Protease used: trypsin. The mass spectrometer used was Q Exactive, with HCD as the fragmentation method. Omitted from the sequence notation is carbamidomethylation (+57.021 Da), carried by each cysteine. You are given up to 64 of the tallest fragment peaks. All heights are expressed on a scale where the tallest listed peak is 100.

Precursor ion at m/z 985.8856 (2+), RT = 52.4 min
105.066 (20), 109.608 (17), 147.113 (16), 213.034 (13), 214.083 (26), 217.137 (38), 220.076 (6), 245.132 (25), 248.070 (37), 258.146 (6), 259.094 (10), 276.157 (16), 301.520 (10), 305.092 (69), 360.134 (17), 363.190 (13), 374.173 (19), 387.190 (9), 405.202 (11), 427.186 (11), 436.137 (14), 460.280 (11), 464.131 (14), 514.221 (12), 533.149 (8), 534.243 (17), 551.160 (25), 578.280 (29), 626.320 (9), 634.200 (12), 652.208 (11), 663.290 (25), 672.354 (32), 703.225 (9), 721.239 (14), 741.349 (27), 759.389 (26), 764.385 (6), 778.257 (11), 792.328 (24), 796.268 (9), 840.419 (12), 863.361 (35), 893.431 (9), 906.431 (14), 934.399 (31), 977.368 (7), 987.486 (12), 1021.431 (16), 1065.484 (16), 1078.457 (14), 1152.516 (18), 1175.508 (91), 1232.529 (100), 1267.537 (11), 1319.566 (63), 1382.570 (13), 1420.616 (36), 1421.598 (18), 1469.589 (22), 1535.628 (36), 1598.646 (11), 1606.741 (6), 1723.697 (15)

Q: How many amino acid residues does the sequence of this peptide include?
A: Number of residues: 19.

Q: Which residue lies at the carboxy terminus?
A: Lysine, i.e. K.

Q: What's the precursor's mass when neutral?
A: (m/z − 1.00728) × 2 = 1969.757 Da.

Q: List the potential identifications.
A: SCGMDTSGPGSAAEEEEEK [99%]

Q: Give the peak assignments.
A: 147.113 is y_1+, 220.076 is a_2+, 248.070 is b_2+, 258.146 is y_2-H2O+, 259.094 is EE internal, 276.157 is y_2+, 305.092 is b_3+, 387.190 is y_3-H2O+, 405.202 is y_3+, 436.137 is b_4+, 464.131 is CGMD internal, 533.149 is b_5-H2O+, 534.243 is y_4+, 551.160 is b_5+, 634.200 is b_6-H2O+, 652.208 is b_6+, 663.290 is y_5+, 721.239 is b_7-H2O+, 778.257 is b_8-H2O+, 792.328 is y_6+, 796.268 is b_8+, 863.361 is y_7+, 934.399 is y_8+, 977.368 is p-NH3++, 1021.431 is y_9+, 1078.457 is y_10+, 1175.508 is y_11+, 1232.529 is y_12+, 1319.566 is y_13+, 1420.616 is y_14+, 1535.628 is y_15+, 1723.697 is y_17+

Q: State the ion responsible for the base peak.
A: The peak at m/z 1232.529 belongs to y_12+, i.e. the last 12 residues (GPGSAAEEEEEK), charge 1+.

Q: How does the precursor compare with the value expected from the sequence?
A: The theoretical value, m/z 985.8831, yields a relative error of +2.5 ppm.

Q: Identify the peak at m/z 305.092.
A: Assignment for m/z 305.092: b_3+, i.e. the first 3 residues (SCG), charge 1+.